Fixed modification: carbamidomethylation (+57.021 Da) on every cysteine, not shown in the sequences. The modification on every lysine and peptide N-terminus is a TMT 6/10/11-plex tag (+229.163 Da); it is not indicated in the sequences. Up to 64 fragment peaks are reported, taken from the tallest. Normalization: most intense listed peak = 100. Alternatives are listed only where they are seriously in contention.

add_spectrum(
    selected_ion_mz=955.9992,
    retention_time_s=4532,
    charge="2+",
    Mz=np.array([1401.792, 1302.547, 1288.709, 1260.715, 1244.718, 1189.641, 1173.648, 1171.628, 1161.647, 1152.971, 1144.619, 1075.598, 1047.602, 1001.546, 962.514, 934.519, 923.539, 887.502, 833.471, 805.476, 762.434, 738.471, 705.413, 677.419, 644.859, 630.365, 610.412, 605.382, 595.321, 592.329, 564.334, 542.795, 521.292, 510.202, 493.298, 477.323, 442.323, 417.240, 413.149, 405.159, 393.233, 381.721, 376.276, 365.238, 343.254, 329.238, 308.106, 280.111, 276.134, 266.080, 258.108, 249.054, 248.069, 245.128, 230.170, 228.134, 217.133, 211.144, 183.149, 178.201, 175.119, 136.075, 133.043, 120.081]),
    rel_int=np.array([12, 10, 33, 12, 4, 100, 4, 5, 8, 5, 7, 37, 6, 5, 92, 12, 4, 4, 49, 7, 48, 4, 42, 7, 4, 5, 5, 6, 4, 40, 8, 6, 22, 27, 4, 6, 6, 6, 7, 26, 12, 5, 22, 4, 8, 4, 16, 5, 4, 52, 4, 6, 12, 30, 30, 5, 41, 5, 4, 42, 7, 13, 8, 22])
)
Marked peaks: 266.080: y(2), 413.149: y(3), 510.202: y(4), 393.233: b(1), 521.292: b(2), 592.329: b(3), 705.413: b(4), 762.434: b(5), 833.471: b(6), 962.514: b(7), 1075.598: b(8), 1189.641: b(9), 1288.709: b(10), 1401.792: b(11), 248.069: y(2)-H2O, 1171.628: b(9)-H2O, 365.238: a(1), 493.298: a(2), 564.334: a(3), 677.419: a(4), 805.476: a(6), 934.519: a(7), 1047.602: a(8), 1161.647: a(9), 1260.715: a(10), 183.149: internal LP-CO, 211.144: internal LP, 217.133: internal PF-CO, 228.134: internal LN, 245.128: internal PF, 258.108: internal GAE, 280.111: internal FC-CO, 308.106: internal FC, 405.159: internal PFC, 120.081: Imm-F, 133.043: Imm-C(cam), 136.075: Imm-Y, 230.170: tag ion
Sequences that fit:
* YQALGAELNVLPFCS	99%
PTMs: only the fixed ones; Chemical formula: C84[13C]4H136N19[15N]O25S; Calculated monoisotopic mass: 1909.9811 Da; Mass error: +1.4 ppm; Explained intensity: 82%; Protein's organism: Mus musculus; Order not fixed by the main ion series: C14-S15

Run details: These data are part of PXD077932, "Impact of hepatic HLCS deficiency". Species: Mus musculus. Recorded for this sample: run type: fraction series; material: liver; genotype: Hlcs floxed; time: 24 h fasted; tmt mix: eGFP-injected control and iCre-injected Hlcs liver knockout; fraction: 8. Digestion enzyme: trypsin. MS instrument: Orbitrap Fusion Lumos | fragmentation: HCD.